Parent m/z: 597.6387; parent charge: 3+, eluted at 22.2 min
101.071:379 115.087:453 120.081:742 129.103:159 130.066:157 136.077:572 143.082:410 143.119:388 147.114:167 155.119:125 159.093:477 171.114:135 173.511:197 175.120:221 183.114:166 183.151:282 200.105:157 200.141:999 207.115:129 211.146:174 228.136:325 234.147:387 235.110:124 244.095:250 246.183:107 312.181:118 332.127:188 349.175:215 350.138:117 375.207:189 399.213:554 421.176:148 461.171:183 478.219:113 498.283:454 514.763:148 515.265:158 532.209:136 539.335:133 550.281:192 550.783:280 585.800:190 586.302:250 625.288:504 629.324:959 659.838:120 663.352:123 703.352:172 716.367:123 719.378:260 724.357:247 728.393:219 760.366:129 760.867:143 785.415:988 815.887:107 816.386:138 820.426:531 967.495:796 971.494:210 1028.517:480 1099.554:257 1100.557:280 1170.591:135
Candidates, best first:
  AVPIYATTSYVFEN(+0.98)SK (0.90)
Modifications: deamidation on N14
Monoisotopic mass: 1789.8774 Da
Matched intensity: 20%
From protein: Homocysteine/cysteine synthase (MET17, P06106)
Species: Saccharomyces cerevisiae
Residues the ladder does not order: A1-V2, P3-Y10
Labelled peaks:
120.081  Imm-F
129.103  y1-H2O+
136.077  Imm-Y
143.119  a2+
147.114  y1+
171.114  b2+
234.147  y2+
349.175  y3+
478.219  y4+
625.288  y5+
724.357  y6+

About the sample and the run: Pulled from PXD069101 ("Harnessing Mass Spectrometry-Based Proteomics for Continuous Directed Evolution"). Species: Saccharomyces cerevisiae. Sample conditions: method: nano C18 LC, Orbitrap Fusion DDA, label-free. The digesting enzyme was trypsin. Fragmentation was done with HCD.